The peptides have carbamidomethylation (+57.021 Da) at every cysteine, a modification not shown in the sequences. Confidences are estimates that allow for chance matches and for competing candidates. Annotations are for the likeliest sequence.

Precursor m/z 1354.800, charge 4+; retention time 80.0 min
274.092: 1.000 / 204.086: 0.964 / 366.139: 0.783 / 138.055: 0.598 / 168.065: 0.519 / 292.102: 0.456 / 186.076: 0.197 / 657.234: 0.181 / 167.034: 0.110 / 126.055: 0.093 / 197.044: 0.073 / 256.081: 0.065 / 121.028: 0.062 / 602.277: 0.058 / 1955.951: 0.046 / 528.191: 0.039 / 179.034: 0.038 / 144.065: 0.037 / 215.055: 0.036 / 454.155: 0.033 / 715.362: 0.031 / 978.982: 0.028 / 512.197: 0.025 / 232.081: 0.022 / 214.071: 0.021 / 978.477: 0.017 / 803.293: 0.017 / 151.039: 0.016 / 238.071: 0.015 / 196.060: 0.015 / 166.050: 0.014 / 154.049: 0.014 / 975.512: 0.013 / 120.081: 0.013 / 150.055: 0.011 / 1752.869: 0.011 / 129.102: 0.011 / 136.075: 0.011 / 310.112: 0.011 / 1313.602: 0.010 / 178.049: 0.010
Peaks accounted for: 120.081: imm F, 129.102: y1-H2O, 136.075: imm Y, 138.055: HexNAc fragment oxonium, 144.065: HexNAc fragment oxonium, 168.065: HexNAc-2H2O oxonium, 186.076: HexNAc-H2O oxonium, 204.086: HexNAc oxonium, 274.092: NeuAc-H2O oxonium, 292.102: NeuAc oxonium, 366.139: HexHexNAc oxonium, 512.197: HexHexNAcFuc oxonium, 528.191: Hex2HexNAc oxonium, 602.277: y5, 657.234: HexHexNAcNeuAc oxonium, 715.362: y6, 975.512: y8, 978.477: Y1^2+, 978.982: Y1^2+ isotope, 1752.869: Y0, 1955.951: Y1
Likeliest peptide: YTGN[+3663.2856]ASALFILPDQDK, highly likely, 90%
Modified residues: an N-glycan of composition HexNAc6Hex7Fuc1NeuAc4 on N4; Monoisotopic mass: 5415.1586 Da; Intensity explained: 88%; Bonds covered: 3 of 15; Source protein: Alpha-1-antichymotrypsin (SERPINA3, P01011); Protein positions: 268-283; Organism: Homo sapiens; Neutral mass: 5415.171 Da; Residues whose order the peaks leave open: Y1-L8, F9-I10, P12-K16

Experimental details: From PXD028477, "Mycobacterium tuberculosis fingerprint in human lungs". Species listed for the study: Homo sapiens and Mycobacterium tuberculosis H37Rv. Sample details: material: exhaled breath condensate; extract: total protein, trypsin digest. Proteins were cut into peptides with trypsin. The instrument in this experiment was Q Exactive HF-X.